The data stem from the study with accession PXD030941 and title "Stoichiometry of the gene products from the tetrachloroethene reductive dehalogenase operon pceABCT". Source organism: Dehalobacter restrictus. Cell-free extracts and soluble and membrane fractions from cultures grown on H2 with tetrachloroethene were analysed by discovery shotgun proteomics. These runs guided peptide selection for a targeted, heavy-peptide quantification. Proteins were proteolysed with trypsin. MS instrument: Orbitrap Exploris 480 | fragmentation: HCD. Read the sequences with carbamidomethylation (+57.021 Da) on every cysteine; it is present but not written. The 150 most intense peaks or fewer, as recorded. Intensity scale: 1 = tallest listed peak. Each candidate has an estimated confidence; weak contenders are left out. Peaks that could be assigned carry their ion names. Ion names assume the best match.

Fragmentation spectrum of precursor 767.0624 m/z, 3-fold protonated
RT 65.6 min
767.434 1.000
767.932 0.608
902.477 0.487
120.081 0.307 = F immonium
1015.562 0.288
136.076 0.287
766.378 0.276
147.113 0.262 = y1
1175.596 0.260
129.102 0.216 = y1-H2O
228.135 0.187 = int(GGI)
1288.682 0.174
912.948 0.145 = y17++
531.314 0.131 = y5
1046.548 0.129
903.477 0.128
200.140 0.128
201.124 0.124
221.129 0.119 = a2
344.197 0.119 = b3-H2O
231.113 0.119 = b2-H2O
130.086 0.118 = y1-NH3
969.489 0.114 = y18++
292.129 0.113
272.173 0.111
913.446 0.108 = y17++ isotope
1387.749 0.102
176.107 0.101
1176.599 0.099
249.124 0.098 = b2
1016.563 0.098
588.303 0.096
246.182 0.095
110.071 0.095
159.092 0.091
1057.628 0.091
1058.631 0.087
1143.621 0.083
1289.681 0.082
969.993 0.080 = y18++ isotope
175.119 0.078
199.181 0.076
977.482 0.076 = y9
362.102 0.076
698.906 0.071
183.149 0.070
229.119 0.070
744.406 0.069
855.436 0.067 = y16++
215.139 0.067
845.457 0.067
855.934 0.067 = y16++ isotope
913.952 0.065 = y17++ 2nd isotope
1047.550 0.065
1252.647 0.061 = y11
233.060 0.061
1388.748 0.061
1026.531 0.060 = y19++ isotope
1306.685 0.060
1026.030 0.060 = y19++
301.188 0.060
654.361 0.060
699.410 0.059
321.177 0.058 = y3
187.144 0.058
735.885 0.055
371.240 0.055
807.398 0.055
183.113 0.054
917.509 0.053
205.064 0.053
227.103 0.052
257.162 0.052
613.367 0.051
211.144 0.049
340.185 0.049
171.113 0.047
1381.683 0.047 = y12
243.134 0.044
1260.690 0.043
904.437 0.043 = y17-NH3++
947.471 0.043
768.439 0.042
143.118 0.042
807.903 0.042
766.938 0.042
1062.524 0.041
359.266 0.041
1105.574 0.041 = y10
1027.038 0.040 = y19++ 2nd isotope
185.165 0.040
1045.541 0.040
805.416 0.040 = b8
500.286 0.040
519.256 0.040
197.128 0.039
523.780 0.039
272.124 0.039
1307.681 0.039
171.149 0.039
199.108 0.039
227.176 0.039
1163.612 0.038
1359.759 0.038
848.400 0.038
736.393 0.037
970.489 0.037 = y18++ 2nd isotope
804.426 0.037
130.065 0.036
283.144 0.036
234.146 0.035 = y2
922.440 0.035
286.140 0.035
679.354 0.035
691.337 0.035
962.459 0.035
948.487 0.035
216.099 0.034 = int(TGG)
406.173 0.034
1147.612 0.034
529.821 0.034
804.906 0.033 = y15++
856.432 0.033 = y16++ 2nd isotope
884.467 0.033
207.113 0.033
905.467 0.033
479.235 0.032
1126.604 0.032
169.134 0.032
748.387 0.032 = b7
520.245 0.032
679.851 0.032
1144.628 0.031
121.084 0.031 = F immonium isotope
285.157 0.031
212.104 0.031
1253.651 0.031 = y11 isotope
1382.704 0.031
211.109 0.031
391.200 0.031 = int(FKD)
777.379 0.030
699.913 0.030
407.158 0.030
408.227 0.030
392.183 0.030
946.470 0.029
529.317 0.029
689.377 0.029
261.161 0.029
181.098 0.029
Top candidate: FTLIDTGGIEFKDETTPLSSK (prob. 99%)
Precursor error: +1.0 ppm | Backbone bonds with an ion: 15 of 20 | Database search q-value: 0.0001 | Source protein: GTPase Der (der, A0A857DK78) | Location: 53-73 | Organism: Dehalobacter restrictus | Order not fixed by the main ion series: F1-T2, D13-T16, P17-L18